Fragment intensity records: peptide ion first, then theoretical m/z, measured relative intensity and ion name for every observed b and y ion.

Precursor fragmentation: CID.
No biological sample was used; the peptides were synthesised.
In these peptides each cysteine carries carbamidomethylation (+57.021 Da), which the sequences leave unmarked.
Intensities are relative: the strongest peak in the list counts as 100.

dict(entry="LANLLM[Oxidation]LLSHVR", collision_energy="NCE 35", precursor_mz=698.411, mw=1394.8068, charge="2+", mzs=[274.187,299.171,362.727,411.246,412.255,436.245,492.787,498.278,525.340,549.329,561.821,606.350,611.355,611.362,641.869,672.375,724.446,785.459,871.482,898.543,984.566,985.575,1097.650,1122.634,1211.693,1221.702,1282.730], intensities=[9,15,1,23,14,2,3,100,9,6,1,40,36,36,16,7,32,9,58,12,45,12,8,7,3,18,1], assignment=["y2","b3","y6^2+","y3","b4","y7^2+","y8^2+","y4","b5","y9^2+","b10^2+","y10^2+","b11^2+","y5","y11^2+","b6","y6","b7","y7","b8","y8","b9","y9","b10","y10","b11","y11"])

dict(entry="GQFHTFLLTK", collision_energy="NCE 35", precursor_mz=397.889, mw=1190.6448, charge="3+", mzs=[124.584,147.113,181.126,186.087,235.611,237.668,248.160,286.135,311.202,333.156,359.669,361.245,361.726,416.211,430.255,470.215,472.753,474.329,503.790,523.277,567.819,571.262,621.397,718.331,722.445,831.415,859.504,944.499], intensities=[1,1,1,10,1,1,1,1,1,1,1,7,7,2,3,1,7,5,100,1,1,1,1,1,1,1,1,1], assignment=["y2^2+","y1","y3^2+","b2","b4^2+","y4^2+","y2","b5^2+","y5^2+","b3","b6^2+","y3","y6^2+","b7^2+","y7^2+","b4","b8^2+","y4","y8^2+","b9^2+","y9^2+","b5","y5","b6","y6","b7","y7","b8"])

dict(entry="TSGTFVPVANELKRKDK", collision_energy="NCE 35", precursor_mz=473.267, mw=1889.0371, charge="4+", mzs=[147.113,189.087,225.482,246.108,262.140,263.176,306.191,337.719,344.205,347.156,367.884,390.235,394.261,400.907,433.258,494.225,500.944,515.804,543.642,546.336,548.986,551.322,567.993,581.984,593.293,600.857,649.383,674.431,690.346,698.917,772.451,787.515,789.414,822.975,851.486,872.473,895.002,916.557,974.494,1030.600], intensities=[1,4,1,1,1,1,1,1,1,1,1,1,1,1,100,13,1,5,1,1,3,14,57,4,7,5,63,1,1,2,5,1,1,1,1,1,1,1,1,1], assignment=["y1","b2","y5^3+","b3","y2","y6^3+","y7^3+","y5^2+","y8^3+","b4","y9^3+","y3","y6^2+","y10^3+","y11^3+","b5","b14^3+","y8^2+","b15^3+","y4","y14^3+","y9^2+","y15^3+","b16^3+","b6","y10^2+","y11^2+","y5","b7","y12^2+","y13^2+","y6","b8","y14^2+","y15^2+","b16^2+","y16^2+","y7","b10","y8"])

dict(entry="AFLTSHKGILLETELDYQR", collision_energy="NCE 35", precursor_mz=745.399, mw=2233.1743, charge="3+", mzs=[219.113,303.178,329.171,332.197,347.680,393.219,412.201,433.245,466.241,478.272,520.277,527.246,534.814,581.268,583.788,591.356,640.330,655.877,657.336,694.352,696.872,706.401,725.383,770.922,785.430,789.430,823.394,827.464,842.452,857.960,884.978,901.476,924.442,952.000,955.536,966.509,1053.485,1068.620,1082.076,1166.569,1181.704,1279.653,1310.747,1392.737,1449.758], intensities=[6,8,1,19,1,2,1,11,47,11,3,6,39,78,5,38,9,73,8,100,16,38,4,60,6,11,56,39,3,16,61,31,98,76,20,29,57,16,3,26,13,12,4,1,2], assignment=["b2","y2","b6^2+","b3","y5^2+","b7^2+","y6^2+","b4","y3","b9^2+","b5","y8^2+","b10^2+","y4","y9^2+","b11^2+","y10^2+","b12^2+","b6","y5","y11^2+","b13^2+","y12^2+","b14^2+","b7","y13^2+","y6","b15^2+","b8","y14^2+","b16^2+","y15^2+","y7","y16^2+","b9","b17^2+","y8","b10","y18^2+","y9","b11","y10","b12","y11","y12"])

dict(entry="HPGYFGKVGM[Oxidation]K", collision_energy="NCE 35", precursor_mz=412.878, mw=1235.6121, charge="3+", mzs=[146.574,147.113,225.623,228.106,235.119,289.670,292.140,294.148,301.640,318.181,330.150,351.170,391.715,394.198,443.732,450.238,455.204,472.243,473.247,501.758,545.761,550.284,578.333,602.272,635.354,659.294,782.423,787.389,886.457,943.478,945.486,1002.508], intensities=[1,2,2,1,8,1,1,1,1,3,1,5,39,3,1,9,3,1,2,14,9,100,1,1,2,3,1,1,1,1,1,1], assignment=["b3^2+","y1","y4^2+","b4^2+","b2","y5^2+","b3","y2","b5^2+","y6^2+","b6^2+","y3","y7^2+","b7^2+","b8^2+","y4","b4","b9^2+","y8^2+","y9^2+","b10^2+","y10^2+","y5","b5","y6","b6","y7","b7","b8","b9","y8","y9"])

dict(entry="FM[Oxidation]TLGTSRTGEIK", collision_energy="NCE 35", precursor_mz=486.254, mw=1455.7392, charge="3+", mzs=[147.113,195.123,260.197,274.158,295.111,389.239,395.725,396.159,446.248,446.261,474.759,506.250,509.243,531.301,534.761,547.309,566.264,581.825,599.282,655.343,655.824,667.312,703.410,754.344,790.442,891.489,910.445,948.511,1068.514,1162.643,1197.557], intensities=[1,1,16,1,10,1,4,4,2,2,15,1,1,12,1,1,1,100,17,14,14,1,1,1,1,1,1,1,1,1,1], assignment=["y1","y3^2+","y2","y5^2+","b2","y3","y7^2+","b3","y8^2+","y4","y9^2+","b9^2+","b4","y10^2+","b10^2+","y5","b5","y11^2+","b11^2+","y12^2+","b12^2+","b6","y6","b7","y7","y8","b8","y9","b10","y11","b11"])

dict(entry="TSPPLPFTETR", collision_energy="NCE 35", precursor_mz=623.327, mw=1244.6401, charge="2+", mzs=[189.087,276.167,286.140,375.693,383.193,405.209,432.235,480.761,496.277,506.257,529.287,572.803,593.329,653.325,740.398,750.378,841.445,863.462,960.515,970.488,1057.568,1071.536], intensities=[1,1,1,1,1,1,1,1,1,1,100,1,1,1,1,3,1,1,2,1,1,1], assignment=["b2","y2","b3","y6^2+","b4","y3","y7^2+","y8^2+","b5","y4","y9^2+","y10^2+","b6","y5","b7","y6","b8","y7","y8","b9","y9","b10"])

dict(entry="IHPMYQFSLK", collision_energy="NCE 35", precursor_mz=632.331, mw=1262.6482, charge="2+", mzs=[251.150,260.197,321.657,347.229,348.203,393.213,459.221,479.243,494.297,507.260,559.279,575.789,642.307,770.365,785.419,916.460,917.434,1004.466,1013.512,1117.550,1150.571], intensities=[32,1,1,1,1,1,1,1,1,3,1,7,1,1,1,1,1,1,100,1,1], assignment=["b2","y2","b5^2+","y3","b3","y6^2+","b7^2+","b4","y4","y8^2+","b9^2+","y9^2+","b5","b6","y6","y7","b7","b8","y8","b9","y9"])

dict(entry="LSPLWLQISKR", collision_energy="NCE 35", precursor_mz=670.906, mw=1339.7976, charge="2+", mzs=[201.123,298.176,303.214,316.198,390.246,411.260,465.780,503.330,522.322,570.848,597.340,614.364,631.389,710.424,744.473,838.482,930.552,951.566,1038.598,1043.636,1140.689,1166.693,1227.721], intensities=[1,1,1,1,3,2,4,4,2,100,5,13,9,2,11,1,11,2,1,2,3,1,1], assignment=["b2","b3","y2","y5^2+","y3","b4","y7^2+","y4","y8^2+","y9^2+","b5","y10^2+","y5","b6","y6","b7","y7","b8","b9","y8","y9","b10","y10"])

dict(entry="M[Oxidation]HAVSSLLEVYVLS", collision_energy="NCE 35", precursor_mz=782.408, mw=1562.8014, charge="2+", mzs=[219.134,285.102,318.202,356.139,371.681,428.223,455.207,481.266,492.745,542.239,542.279,580.334,623.810,629.271,673.345,708.890,709.377,729.887,742.355,822.461,855.439,935.545,984.482,1022.577,1083.550,1109.609,1208.677,1246.614,1279.714,1345.682,1416.773], intensities=[1,1,1,1,1,1,2,5,1,7,7,5,34,3,100,4,4,88,4,2,5,1,7,1,21,1,1,11,1,13,1], assignment=["y2","b2","y3","b3","b7^2+","b8^2+","b4","y4","b9^2+","b5","b10^2+","y5","b11^2+","b6","b12^2+","y13^2+","y6","b13^2+","b7","y7","b8","y8","b9","y9","b10","y10","y11","b11","y12","b12","y13"])

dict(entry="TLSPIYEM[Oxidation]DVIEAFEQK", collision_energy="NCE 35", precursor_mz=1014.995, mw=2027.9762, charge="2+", mzs=[302.171,399.224,404.214,482.261,512.308,551.282,613.292,622.320,675.371,677.813,751.362,759.345,804.414,815.887,864.413,864.446,907.930,951.449,963.515,964.471,1066.476,1078.542,1165.545,1225.577,1278.629,1354.620,1407.671,1478.708,1517.683,1625.777,1630.767,1727.820,1754.819,1814.852,1882.878], intensities=[1,1,3,1,1,7,1,8,2,1,14,2,1,1,100,100,54,2,3,2,1,5,2,7,3,10,2,2,13,2,1,3,1,1,1], assignment=["b3","b4","y3","y8^2+","b5","y4","y10^2+","y5","b6","y11^2+","y6","y12^2+","b7","y13^2+","y14^2+","y7","y15^2+","b8","y8","y16^2+","b9","y9","b10","y10","b11","y11","b12","b13","y12","b14","y13","y14","b15","y15","b16"])